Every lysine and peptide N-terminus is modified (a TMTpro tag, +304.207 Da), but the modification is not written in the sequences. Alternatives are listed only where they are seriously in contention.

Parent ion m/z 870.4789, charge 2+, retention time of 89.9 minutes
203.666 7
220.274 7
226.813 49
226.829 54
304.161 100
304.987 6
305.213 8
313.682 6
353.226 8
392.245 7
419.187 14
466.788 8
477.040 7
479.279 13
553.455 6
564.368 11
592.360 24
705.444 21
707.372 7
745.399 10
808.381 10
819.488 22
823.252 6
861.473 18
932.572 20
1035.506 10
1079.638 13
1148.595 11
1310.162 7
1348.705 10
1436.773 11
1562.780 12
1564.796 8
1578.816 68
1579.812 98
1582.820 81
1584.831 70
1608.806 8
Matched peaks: 304.161 y2 | 419.187 y3 | 808.381 y6 | 1035.506 y8 | 1148.595 y9 | 1348.705 y11 | 392.245 b1 | 479.279 b2 | 592.360 b3 | 705.444 b4 | 819.488 b5 | 932.572 b6 | 1079.638 b7 | 564.368 a3 | 861.473 p-H2O^2 | 305.213 intact tag
Putative IDs:
* SSLLNLFLEDER (99%)
Modified residues: only the fixed ones
Calculated monoisotopic mass: 1738.9426 Da
Mass error: +0.4 ppm
Matched intensity: 36%
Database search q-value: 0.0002
Observed mass: 1738.943 Da

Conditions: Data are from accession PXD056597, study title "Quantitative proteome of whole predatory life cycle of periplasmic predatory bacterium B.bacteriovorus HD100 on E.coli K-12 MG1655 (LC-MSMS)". In terms of species, the sample is from Bdellovibrio bacteriovorus HD100. Sample details: strain: HD100 and K-12 MG1655; material: cell pellet; genotype: wild type; medium: Ca/HEPES buffer. Proteolysis: trypsin. Spectra from Orbitrap Fusion Lumos.